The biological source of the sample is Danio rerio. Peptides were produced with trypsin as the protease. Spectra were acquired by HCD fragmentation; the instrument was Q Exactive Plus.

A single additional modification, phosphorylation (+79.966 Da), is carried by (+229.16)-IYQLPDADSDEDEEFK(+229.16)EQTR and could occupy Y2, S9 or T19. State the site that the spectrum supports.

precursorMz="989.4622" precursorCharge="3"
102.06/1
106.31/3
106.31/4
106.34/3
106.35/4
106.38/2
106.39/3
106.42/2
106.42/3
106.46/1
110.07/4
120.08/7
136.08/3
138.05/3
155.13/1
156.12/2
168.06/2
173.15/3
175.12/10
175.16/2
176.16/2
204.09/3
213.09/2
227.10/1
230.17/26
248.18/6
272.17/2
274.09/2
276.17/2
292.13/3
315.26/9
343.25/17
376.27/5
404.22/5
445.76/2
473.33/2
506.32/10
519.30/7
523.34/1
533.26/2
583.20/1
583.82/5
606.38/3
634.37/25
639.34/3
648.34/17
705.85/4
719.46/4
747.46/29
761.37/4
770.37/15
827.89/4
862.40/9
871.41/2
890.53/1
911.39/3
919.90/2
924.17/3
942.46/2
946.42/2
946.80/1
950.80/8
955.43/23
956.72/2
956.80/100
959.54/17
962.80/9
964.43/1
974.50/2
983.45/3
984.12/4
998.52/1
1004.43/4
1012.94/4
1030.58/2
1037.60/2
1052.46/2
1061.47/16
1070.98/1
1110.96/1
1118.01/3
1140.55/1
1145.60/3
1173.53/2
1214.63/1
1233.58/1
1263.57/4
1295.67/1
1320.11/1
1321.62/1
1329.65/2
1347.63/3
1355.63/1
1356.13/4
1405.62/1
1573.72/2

The modification lies on S9, hence (+229.16)-IYQLPDADS(+79.97)DEDEEFK(+229.16)EQTR. There is a fit between b3 at 634.37, b4 at 747.46 and b6 at 959.54 and S9, and none between b3 at 634.37, b4 at 747.46 and b6 at 959.54 and Y2. S9 fits y6^2 at 519.30, y8^2 at 648.34 and y10^2 at 770.37; the alternative, T19, fails to.

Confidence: confident
Annotated peaks:
- 175.12: y1
- 276.17: y2
- 404.22: y3
- 533.26: y4
- 890.53: y5
- 445.76: y5^2
- 1037.60: y6
- 519.30: y6^2
- 583.82: y7^2
- 1295.67: y8
- 648.34: y8^2
- 705.85: y9^2
- 770.37: y10^2
- 827.89: y11^2
- 911.39: y12^2
- 1004.43: y14^2
- 343.25: b1
- 506.32: b2
- 634.37: b3
- 747.46: b4
- 959.54: b6
- 1030.58: b7
- 1145.60: b8
- 639.34: y8-H2O^2
- 761.37: y10-H2O^2
- 862.40: y12-H3PO4^2
- 919.90: y13-H3PO4^2
- 955.43: y14-H3PO4^2
- 1012.94: y15-H3PO4^2
- 1061.47: y16-H3PO4^2
- 1118.01: y17-H3PO4^2
- 1263.57: y19-H3PO4^2
- 1214.63: b9-H3PO4
- 1329.65: b10-H3PO4
- 1573.72: b12-H3PO4
- 1347.63: b19-H3PO4^2
- 315.26: a1
- 606.38: a3
- 719.46: a4
- 956.80: parent-H3PO4^3
- 983.45: parent-H2O^3
- 213.09: int(PD)
- 292.13: int(YQ)
- 102.06: immonium E
- 120.08: immonium F
- 136.08: immonium Y
- 230.17: intact tag